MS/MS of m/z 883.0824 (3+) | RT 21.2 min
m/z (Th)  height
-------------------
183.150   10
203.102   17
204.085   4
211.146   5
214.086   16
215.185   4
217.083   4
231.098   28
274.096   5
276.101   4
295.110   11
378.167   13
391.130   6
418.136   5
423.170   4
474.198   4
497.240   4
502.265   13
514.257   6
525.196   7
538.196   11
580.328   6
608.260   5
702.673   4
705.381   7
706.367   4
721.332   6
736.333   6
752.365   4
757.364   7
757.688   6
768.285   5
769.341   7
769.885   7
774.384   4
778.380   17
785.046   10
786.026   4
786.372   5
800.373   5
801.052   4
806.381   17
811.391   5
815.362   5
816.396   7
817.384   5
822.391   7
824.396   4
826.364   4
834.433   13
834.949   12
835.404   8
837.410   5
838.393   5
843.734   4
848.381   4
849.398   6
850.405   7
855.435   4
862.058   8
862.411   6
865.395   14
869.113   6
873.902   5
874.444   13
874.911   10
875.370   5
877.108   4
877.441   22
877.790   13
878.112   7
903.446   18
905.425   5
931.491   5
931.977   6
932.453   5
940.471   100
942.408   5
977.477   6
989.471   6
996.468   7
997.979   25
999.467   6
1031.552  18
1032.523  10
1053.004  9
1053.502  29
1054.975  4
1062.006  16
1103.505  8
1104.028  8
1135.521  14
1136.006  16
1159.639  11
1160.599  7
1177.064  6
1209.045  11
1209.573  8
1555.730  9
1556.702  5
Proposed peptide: TEFM[Oxidation]QDPDEEHLKKSSQVPRTE, probability 0.90
Theoretical neutral mass: 2646.2232 Da
Precursor error: +0.8 ppm
Explained intensity: 46%
Backbone bonds with an ion: 12 of 21
Protein match: PDZ and LIM domain protein 7 (PDLIM7, Q9NR12)
Location: 176-197
Species: Homo sapiens
Order taken from the database: P7-D8, H11-L12, S15-V18, P19-E22
Explained peaks: 502.265 y4 | 903.446 y8 | 1031.552 y9 | 1159.639 y10 | 580.328 y10²⁺ | 705.381 y12²⁺ | 834.433 y14²⁺ | 940.471 y16²⁺ | 997.979 y17²⁺ | 1062.006 y18²⁺ | 1135.521 y19²⁺ | 1209.045 y20²⁺ | 806.381 y20³⁺ | 849.398 y21³⁺ | 231.098 b2 | 378.167 b3 | 525.196 b4 | 768.285 b6 | 931.491 y16-H2O²⁺ | 931.977 y16-NH3²⁺ | 989.471 y17-NH3²⁺ | 1053.004 y18-H2O²⁺ | 1053.502 y18-NH3²⁺ | 1177.064 y20-CH4SO²⁺ | 203.102 a2 | 423.170 int(FM[Oxidation]Q) | 538.196 int(FM[Oxidation]QD)

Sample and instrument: Material from Homo sapiens was analysed. Experimental condition: material: blood serum; clinical group: healthy; extract: endogenous peptides (below 10 kDa ultrafiltrate, C18 desalted). Measurement was carried out with no protease digestion. The experiment used Q Exactive HF as its mass spectrometer.